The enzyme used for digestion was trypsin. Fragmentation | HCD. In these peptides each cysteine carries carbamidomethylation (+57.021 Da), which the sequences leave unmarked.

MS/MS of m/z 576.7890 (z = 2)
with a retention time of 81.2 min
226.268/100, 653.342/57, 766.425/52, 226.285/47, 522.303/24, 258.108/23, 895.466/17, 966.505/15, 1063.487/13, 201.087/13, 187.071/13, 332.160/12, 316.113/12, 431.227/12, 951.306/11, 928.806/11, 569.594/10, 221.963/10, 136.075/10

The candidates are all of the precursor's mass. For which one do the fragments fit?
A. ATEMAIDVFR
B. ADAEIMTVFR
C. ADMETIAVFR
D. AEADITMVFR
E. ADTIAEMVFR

Answer B: ADAEIMTVFR. The matched b and y ions number 0 for A, 7 for B, 2 for C, 3 for D and 2 for E.

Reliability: secure, 99%
Marked peaks: b2+ (187.071) | int AE (201.087) | b3+ (258.108) | int DAE (316.113) | int MTV (332.160) | y4+ (522.303) | y5+ (653.342) | y6+ (766.425) | y7+ (895.466) | y8+ (966.505)